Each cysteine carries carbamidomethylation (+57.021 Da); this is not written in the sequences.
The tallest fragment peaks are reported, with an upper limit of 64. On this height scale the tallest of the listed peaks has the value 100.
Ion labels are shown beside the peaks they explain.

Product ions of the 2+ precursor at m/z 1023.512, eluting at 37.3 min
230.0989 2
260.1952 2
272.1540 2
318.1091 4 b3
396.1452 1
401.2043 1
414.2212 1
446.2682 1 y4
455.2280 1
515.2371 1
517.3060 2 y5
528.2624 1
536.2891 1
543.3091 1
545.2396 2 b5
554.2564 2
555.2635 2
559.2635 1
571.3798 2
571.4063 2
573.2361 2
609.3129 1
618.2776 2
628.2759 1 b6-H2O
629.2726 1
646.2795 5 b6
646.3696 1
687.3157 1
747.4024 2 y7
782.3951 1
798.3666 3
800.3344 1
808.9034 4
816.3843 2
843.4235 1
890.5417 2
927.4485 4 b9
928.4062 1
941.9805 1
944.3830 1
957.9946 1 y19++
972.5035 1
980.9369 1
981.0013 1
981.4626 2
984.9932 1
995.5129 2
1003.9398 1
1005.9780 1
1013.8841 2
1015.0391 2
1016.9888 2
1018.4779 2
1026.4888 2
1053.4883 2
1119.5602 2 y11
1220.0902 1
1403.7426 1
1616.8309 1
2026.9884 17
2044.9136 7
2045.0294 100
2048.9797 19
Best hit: MADINTPALGESVTEATVAR
Conf.: fairly confident
Modifications: none
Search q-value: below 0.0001
Protein match: Dihydrolipoyllysine-residue succinyltransferase component of 2-oxoglutarate dehydrogenase complex (sucB, A0A0H3C529)
Precursor neutral mass: 2045.009 Da

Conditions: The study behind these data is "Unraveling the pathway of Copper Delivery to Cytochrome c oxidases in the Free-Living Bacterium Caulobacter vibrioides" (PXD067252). The sample comes from Caulobacter vibrioides NA1000. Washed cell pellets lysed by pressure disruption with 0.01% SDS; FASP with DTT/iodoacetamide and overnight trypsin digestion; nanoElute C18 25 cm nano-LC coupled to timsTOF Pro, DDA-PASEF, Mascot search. Digested with trypsin. What were the spectra measured on? timsTOF Pro.